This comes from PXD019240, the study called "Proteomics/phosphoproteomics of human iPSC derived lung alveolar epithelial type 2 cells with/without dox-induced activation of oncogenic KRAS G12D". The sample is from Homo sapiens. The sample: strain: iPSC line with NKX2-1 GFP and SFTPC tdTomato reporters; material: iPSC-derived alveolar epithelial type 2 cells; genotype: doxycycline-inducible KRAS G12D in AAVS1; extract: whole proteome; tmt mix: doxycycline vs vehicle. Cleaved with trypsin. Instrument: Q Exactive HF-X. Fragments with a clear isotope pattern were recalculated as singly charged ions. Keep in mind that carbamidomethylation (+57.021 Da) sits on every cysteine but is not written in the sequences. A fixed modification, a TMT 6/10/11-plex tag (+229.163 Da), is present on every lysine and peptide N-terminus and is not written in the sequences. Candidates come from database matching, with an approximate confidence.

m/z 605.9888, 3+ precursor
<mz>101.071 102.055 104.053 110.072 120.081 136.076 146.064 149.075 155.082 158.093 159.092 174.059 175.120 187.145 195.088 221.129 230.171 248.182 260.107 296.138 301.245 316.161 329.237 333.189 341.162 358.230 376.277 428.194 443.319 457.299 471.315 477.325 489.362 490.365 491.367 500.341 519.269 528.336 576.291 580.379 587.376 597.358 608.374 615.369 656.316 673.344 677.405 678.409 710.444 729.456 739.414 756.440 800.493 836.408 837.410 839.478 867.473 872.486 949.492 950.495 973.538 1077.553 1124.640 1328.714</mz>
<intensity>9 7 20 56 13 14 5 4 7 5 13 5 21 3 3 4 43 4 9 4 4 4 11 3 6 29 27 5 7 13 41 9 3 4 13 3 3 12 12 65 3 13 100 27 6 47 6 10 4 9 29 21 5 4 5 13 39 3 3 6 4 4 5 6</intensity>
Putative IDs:
1. QLHMQLYPGWSAR (prob. 99%)
Modifications: only the fixed ones; Elemental formula: C80[13C]4H127N22[15N]O20S; Calculated monoisotopic mass: 1814.9453 Da; Mass error: -0.4 ppm; Intensity explained: 69%; Bonds covered: 11 of 12; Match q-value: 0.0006
Peak identities:
mz,ion
101.071,imm(Q)
104.053,imm(M)
110.072,imm(H)
136.076,imm(Y)
155.082,int. PG
158.093,y1-NH3+
159.092,imm(W)
175.120,y1+
230.171,whole tag
260.107,int. MQ
316.161,y3-NH3+
333.189,y3+
341.162,int. PGW
358.230,b1+
428.194,int. PGWS
443.319,a2+
471.315,b2+
519.269,y4+
576.291,y5+
580.379,a3+
608.374,b3+
656.316,y6-NH3+
673.344,y6+
739.414,b4+
836.408,y7+
839.478,a5+
867.473,b5+
949.492,y8+
1077.553,y9+